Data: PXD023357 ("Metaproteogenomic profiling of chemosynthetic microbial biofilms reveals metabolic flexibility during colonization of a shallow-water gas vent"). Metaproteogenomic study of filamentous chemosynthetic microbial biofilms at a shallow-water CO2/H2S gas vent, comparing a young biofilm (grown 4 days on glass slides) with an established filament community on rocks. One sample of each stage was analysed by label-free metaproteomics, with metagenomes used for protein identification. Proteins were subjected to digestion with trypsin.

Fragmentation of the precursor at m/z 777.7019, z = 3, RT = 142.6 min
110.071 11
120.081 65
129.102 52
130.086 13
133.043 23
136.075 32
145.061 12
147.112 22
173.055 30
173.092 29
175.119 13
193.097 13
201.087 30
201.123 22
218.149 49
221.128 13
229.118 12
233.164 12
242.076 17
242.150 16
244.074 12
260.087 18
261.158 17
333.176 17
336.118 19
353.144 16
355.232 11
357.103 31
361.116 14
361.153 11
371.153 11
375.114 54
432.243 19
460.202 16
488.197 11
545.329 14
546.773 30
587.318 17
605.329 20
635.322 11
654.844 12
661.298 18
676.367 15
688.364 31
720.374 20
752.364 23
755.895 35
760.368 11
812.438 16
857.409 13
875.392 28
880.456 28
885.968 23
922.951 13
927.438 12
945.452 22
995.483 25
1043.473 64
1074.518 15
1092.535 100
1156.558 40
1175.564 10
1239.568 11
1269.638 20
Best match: DGSDITDKLFM[Oxidation]PN[Deamidated]GFMIVDAK - confident
Modified residues: oxidation on M11 and deamidation on N13 | Molecular formula: C102H159N23O35S2 | Calculated monoisotopic mass: 2330.0810 Da | Matched intensity: 44% | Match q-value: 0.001
Peak annotations:
  120.081 immonium F
  375.114 b4
  129.102 y1-H2O
  218.149 y2
  357.103 b4-H2O
  173.055 b2
  880.456 y8
  995.483 y9
  201.123 y2-NH3
  945.452 b9
  147.112 y1
  432.243 y4
  661.298 PN[Deamidated]GFMI internal
  260.087 b3
  333.176 y3
  261.158 LF internal
  242.076 b3-H2O
  460.202 a5
  1074.518 b10-H2O
  676.367 y6
  545.329 y5
  130.086 y1-NH3
  229.118 DI internal
  233.164 LF-CO internal
  145.061 a2
  927.438 b9-H2O
  488.197 b5